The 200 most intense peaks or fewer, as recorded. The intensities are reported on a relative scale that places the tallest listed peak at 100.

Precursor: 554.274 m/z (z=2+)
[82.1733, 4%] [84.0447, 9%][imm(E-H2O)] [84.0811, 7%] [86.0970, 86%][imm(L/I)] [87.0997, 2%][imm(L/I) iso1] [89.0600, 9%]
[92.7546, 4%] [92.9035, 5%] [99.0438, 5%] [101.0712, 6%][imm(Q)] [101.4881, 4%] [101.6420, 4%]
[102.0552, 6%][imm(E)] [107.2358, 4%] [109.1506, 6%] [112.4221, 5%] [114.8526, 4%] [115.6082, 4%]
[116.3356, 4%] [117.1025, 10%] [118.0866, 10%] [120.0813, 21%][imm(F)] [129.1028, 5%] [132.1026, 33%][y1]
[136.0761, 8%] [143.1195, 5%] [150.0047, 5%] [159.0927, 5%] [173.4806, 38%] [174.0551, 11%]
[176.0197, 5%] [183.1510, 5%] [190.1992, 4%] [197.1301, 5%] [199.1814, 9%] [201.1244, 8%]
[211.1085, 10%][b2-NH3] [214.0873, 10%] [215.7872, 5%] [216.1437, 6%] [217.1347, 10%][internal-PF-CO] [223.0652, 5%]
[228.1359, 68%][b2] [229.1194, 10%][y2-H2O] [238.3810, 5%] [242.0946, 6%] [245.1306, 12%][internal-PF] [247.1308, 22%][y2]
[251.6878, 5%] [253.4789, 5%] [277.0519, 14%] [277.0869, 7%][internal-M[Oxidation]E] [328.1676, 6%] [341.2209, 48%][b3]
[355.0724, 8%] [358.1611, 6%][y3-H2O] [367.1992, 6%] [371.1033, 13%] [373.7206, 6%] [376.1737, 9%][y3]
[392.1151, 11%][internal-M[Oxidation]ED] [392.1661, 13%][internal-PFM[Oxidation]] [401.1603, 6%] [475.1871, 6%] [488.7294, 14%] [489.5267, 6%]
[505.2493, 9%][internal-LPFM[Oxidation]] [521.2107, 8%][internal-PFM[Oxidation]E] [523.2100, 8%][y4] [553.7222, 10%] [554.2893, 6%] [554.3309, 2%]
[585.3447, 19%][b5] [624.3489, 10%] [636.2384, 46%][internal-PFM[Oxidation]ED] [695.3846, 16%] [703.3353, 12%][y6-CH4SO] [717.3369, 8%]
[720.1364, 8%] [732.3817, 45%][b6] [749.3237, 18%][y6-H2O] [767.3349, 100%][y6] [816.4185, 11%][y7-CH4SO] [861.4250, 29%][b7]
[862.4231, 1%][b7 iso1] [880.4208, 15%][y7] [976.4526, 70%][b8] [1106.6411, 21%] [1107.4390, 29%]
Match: VQLPFM[Oxidation]EDL (very high, 99%)
Modified residues: oxidation on M6; Chemical formula: C50H78N10O16S; Calculated monoisotopic mass: 1106.5318 Da; Matched intensity: 64%; Cleavages seen: 6 of 8; From protein: X-ray repair cross-complementing protein 5 (XRCC5, P13010); Location: 422-430; Protein's organism: Homo sapiens; Residues the ladder does not order: V1-Q2, P4-F5

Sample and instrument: Sample from Homo sapiens. Sample conditions: run type: fraction series; strain: SK-N-MC expressing HLA-A*02:01; material: cells; health: Ewing sarcoma; treatment: untreated; extract: HLA class I peptides (bb7.2 immunoprecipitation); fraction: 2. The workflow contained no protease digestion step. Run on Orbitrap Fusion.